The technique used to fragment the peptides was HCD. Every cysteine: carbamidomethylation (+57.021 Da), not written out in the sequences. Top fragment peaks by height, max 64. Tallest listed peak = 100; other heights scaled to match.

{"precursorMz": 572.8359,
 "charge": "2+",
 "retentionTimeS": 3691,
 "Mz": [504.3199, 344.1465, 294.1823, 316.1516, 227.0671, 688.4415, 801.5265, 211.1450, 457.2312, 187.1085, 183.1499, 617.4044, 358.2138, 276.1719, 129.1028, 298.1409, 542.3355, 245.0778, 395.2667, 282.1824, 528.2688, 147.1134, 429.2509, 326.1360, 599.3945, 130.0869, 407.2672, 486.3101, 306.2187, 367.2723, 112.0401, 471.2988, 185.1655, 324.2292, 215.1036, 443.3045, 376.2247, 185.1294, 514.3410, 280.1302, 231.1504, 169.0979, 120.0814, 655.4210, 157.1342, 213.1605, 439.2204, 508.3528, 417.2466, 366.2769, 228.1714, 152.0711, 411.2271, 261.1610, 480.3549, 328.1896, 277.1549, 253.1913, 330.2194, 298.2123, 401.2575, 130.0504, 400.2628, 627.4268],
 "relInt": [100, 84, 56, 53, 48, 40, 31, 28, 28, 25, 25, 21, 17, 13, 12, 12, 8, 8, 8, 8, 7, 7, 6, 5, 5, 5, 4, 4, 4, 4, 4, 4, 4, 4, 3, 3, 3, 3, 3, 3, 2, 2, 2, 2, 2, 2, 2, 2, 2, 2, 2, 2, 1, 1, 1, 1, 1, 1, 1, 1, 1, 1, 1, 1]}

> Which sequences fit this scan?
#1 (+42.01)-SDVLALPIFK (prob. 99%)

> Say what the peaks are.
immonium F 120.0814, y1-18 129.1028, b1 130.0504, y1-17 130.0869, y1 147.1134, internal LA-28 157.1342, internal LP-28 183.1499, internal LA 185.1294, internal VL-28 185.1655, internal DV-28 187.1085, internal LP 211.1450, internal VL 213.1605, internal DV 215.1036, b2-18 227.0671, b2 245.0778, internal IF 261.1610, y2-18 276.1719, y2-17 277.1549, internal ALP 282.1824, y2 294.1823, internal LAL 298.2123, a3 316.1516, internal LPI 324.2292, b3-18 326.1360, internal DVL 328.1896, b3 344.1465, internal PIF 358.2138, internal LALP 395.2667, y3 407.2672, b4-18 439.2204, b4 457.2312, internal LPIF 471.2988, y4-18 486.3101, y4 504.3199, b5 528.2688, y5 617.4044, y6 688.4415, y7 801.5265

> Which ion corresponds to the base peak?
m/z 504.3199 corresponds to y4, i.e. the last 4 residues (PIFK), charge 1+.

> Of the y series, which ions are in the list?
y1, y2, y3, y4, y5, y6 and y7.

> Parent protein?
Upstream-binding protein 1 (UBP1, Q9NZI7), residues 38 to 47; the same sequence is also encoded elsewhere (other genes: 1).